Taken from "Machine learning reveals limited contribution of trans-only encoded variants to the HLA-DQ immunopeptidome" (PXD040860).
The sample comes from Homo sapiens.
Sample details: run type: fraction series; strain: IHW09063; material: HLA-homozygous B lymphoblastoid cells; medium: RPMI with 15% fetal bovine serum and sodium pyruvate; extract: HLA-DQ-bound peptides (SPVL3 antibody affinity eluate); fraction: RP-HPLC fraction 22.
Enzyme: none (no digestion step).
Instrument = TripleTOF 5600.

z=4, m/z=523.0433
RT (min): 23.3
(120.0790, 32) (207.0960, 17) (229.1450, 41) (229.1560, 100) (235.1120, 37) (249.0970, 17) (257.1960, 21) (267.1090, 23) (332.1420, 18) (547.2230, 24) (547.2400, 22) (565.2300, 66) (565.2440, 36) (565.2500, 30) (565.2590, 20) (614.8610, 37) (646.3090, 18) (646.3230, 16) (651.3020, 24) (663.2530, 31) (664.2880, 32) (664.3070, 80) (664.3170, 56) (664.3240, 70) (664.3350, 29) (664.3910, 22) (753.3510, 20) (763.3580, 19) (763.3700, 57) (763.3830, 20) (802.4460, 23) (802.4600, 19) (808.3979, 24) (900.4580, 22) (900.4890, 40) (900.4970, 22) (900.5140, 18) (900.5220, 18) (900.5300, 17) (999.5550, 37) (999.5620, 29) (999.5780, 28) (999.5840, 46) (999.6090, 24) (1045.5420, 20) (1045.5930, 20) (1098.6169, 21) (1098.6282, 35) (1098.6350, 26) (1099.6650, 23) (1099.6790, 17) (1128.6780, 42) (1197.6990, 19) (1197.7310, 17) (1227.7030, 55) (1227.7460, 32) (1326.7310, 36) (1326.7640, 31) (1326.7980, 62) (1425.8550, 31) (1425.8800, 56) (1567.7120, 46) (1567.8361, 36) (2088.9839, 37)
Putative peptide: HPDGSAVVVVLNRSSKDVPL
Confidence: 90%
Mods: none
Elemental formula: C91H153N27O29
Calculated monoisotopic mass: 2088.1328 Da
Intensity explained: 30%
Bonds covered: 7 of 19
Assigned peaks:
- 229.1560: y2
- 664.3070: b7
- 565.2300: b6
- 763.3700: b8
- 1227.7030: y11
- 1128.6780: y10
- 235.1120: b2
- 1326.7310: b13-H2O
- 1425.8550: y13
- 1326.7640: y12
- 664.3350: b13-NH3²⁺
- 547.2230: b6-H2O
- 646.3090: b7-H2O
- 332.1420: b3-H2O